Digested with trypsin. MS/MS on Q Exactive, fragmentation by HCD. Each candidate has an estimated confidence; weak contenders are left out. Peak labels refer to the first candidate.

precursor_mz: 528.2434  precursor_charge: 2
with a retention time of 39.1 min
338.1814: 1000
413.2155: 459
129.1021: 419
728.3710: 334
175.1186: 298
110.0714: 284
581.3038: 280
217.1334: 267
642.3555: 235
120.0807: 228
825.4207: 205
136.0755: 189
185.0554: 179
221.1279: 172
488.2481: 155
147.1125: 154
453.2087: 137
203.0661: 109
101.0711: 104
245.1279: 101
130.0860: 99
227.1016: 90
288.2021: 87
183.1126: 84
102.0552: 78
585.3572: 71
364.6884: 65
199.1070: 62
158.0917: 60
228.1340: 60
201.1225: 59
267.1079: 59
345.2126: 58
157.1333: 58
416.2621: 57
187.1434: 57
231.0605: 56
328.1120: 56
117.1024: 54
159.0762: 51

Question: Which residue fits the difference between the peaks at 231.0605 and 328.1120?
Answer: The distance between the peaks is 97.0515, which fits the residue mass of proline (P), 97.0528.

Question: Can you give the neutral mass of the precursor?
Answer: 1054.472 Da, i.e. (m/z − 1.00728) × 2.

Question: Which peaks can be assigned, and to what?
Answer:
y(1) +R 175.1186
y(2) +Y 338.1814
y(3) +D 453.2087
y(4) +K 581.3038
y(5) +F 728.3710
y(5) 2+ 364.6884
y(6) +P 825.4207
y(6) 2+ 413.2155
b(2) +DD 231.0605
b(3) +P 328.1120
y(1)-NH3 158.0917
a(2) 203.0661
PF-CO internal 217.1334
PF internal 245.1279
DPFK internal 488.2481
imm(F) 120.0807
imm(Y) 136.0755

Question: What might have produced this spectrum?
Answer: DDPFKDYR
Match confidence: firm
Runners-up: n/a